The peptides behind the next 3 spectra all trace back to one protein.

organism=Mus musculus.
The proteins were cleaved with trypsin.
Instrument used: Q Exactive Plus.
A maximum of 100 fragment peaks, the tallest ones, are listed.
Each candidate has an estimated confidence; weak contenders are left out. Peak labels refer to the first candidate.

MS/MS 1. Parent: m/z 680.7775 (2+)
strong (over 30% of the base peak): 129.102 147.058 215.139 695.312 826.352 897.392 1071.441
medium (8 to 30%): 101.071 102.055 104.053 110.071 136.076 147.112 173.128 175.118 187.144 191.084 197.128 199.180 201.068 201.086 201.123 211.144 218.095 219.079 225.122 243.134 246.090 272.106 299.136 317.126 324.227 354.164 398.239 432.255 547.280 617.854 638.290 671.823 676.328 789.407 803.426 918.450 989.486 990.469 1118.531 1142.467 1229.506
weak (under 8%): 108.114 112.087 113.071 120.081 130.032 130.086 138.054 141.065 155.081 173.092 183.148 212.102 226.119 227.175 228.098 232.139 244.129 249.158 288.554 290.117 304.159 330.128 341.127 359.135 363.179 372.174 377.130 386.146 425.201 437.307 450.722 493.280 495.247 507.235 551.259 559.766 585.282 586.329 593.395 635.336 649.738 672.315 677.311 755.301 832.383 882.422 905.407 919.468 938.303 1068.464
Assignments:
695.312 y7
826.352 y8
897.392 y9
1071.441 y10
272.106 b3-H2O
104.053 M immonium
175.118 y1
201.068 b2-H2O
191.084 a2
1142.467 y11
1229.506 y12
219.079 b2
638.290 y6
317.126 int. AC[Propionamide]A
551.259 y5
232.139 y2
377.130 int. C[Propionamide]AM
290.117 b3
112.087 R-NH3 immonium
363.179 y3
Putative peptide: MSAC[Propionamide]AMGSSTMGR
How sure: 90%

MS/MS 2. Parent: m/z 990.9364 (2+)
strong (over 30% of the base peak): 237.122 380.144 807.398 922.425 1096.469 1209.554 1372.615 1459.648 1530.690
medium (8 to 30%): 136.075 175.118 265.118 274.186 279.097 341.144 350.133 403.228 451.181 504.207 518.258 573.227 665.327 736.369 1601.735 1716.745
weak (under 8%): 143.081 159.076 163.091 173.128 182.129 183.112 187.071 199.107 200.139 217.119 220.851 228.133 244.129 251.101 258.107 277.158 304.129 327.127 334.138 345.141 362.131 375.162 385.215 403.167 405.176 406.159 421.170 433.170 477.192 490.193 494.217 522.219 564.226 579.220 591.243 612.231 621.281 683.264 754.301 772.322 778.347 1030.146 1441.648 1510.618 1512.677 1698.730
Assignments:
1096.469 y9
1459.648 y12
1209.554 y10
1372.615 y11
807.398 y7
237.122 a2
380.144 b3
1530.690 y13
922.425 y8
403.228 y3
274.186 y2
265.118 b2
1716.745 y15
136.075 Y immonium
665.327 y5
451.181 b4
1601.735 y14
518.258 y4
175.118 y1
504.207 b5-H2O
350.133 int. YDA
279.097 int. YD
258.107 int. DAA
522.219 b5
187.071 int. DA
433.170 b4-H2O
591.243 b6-H2O
1441.648 y12-H2O
754.301 b7-H2O
403.167 int. LC[Propionamide]D
334.138 int. AFD
405.176 int. DAAF
362.131 b3-H2O
251.101 int. SY
143.081 int. AA
421.170 int. YDAA
1512.677 y13-H2O
1698.730 y15-H2O
345.141 int. DAAS
159.076 int. AS
385.215 y3-H2O
Putative peptide: TYDAASYLC[Propionamide]DAAFDEVR
How sure: 90%

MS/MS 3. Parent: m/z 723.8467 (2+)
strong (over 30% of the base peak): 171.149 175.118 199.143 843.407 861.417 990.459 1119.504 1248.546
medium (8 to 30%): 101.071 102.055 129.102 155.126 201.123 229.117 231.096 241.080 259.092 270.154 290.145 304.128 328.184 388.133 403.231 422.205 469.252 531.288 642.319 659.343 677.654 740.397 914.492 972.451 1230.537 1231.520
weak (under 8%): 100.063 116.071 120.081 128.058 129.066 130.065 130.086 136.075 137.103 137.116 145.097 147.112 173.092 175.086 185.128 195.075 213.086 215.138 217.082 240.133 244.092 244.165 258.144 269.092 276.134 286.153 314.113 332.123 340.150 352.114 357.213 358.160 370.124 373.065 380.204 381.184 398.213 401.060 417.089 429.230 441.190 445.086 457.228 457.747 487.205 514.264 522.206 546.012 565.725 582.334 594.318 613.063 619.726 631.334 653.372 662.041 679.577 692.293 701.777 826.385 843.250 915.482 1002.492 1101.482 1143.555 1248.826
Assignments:
171.149 a2
843.407 y6-H2O
1248.546 y9
199.143 b2
175.118 y1
861.417 y6
1119.504 y8
990.459 y7
659.343 y5
531.288 y4
241.080 int. EE-H2O
259.092 int. EE
290.145 y2
1230.537 y9-H2O
229.117 int. VE
403.231 y3
328.184 b3
422.205 y6-H2O 2+
388.133 int. EEE
102.055 E immonium
642.319 y5-NH3
972.451 y7-H2O
304.128 int. EW[Oxidation]-CO
201.123 int. VE-CO
101.071 Q immonium
231.096 int. EE-CO
1231.520 y9-NH3
370.124 int. EEE-H2O
457.228 b4
358.160 int. VEE
487.205 int. VEEE
314.113 int. EW[Oxidation]-H2O
332.123 int. EW[Oxidation]
340.150 int. VEE-H2O
429.230 a4
514.264 y4-NH3
Putative peptide: VVEEEW[Oxidation]QQIDR
How sure: 90%

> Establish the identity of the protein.
Lamina-associated polypeptide 2, isoforms alpha/zeta (Tmpo, Q61033).

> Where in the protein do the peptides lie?
VVEEEWQQIDR (500-510), TYDAASYLCDAAFDEVR (620-636), MSACAMGSSTMGR (637-649).

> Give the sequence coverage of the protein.
The peptides include 41 of the 693 residues of the protein (6%).